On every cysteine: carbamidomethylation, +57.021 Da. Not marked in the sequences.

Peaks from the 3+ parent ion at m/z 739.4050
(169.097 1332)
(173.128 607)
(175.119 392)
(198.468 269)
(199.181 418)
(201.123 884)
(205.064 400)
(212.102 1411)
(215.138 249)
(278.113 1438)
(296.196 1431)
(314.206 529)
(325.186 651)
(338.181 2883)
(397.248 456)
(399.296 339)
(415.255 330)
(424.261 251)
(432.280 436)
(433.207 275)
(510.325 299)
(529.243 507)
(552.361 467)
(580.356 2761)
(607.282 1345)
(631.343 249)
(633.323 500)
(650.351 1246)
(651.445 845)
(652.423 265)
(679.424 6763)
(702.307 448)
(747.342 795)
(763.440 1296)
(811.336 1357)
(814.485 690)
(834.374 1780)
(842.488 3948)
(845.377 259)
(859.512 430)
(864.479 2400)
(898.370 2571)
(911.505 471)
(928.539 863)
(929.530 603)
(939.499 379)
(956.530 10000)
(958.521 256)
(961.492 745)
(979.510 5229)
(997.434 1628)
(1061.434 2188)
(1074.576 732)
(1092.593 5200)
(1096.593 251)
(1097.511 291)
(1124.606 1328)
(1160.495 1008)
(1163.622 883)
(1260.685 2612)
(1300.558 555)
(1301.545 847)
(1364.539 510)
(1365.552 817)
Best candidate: RPAVGVVYNPALDTLW(+31.99)TAIK [90%]
Mods: dioxidation on W16 | Calculated monoisotopic mass: 2215.2001 Da | Error: -3.1 ppm | Intensity explained: 65% | Backbone bonds with an ion: 13 of 19 | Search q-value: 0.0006 | Protein match: Inositol-1-monophosphatase (SMACR_00999, A0A8S8ZN28) | Protein positions: 117-136
Ion assignments: 169.097 (int(PA)); 212.102 (int(NP)); 215.138 (int(TL)); 278.113 (int(YN)); 314.206 (y_3-NH3); 325.186 (int(PAVG)); 415.255 (y_4-NH3); 424.261 (b_4); 432.280 (y_4); 433.207 (int(TLW(+31.99))); 552.361 (a_6); 580.356 (b_6); 631.343 (y_17^3); 633.323 (y_5-NH3); 650.351 (y_5); 679.424 (b_7); 763.440 (y_6); 842.488 (b_8); 864.479 (y_7); 928.539 (a_9); 939.499 (b_9-NH3); 956.530 (b_9); 961.492 (y_8-H2O); 979.510 (y_8); 1074.576 (y_9-H2O); 1092.593 (y_9); 1124.606 (b_11); 1163.622 (y_10); 1260.685 (y_11)

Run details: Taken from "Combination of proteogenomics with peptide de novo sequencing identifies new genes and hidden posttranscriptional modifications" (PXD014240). Organism: Sordaria macrospora. Recorded for this sample: strain: R19027 (wild type); genotype: wild type; genome: PRJNA391581; material: mycelium; time: 7 days; medium: BMM liquid medium; method: trypsin digestion, pH 8. The sample was digested using trypsin.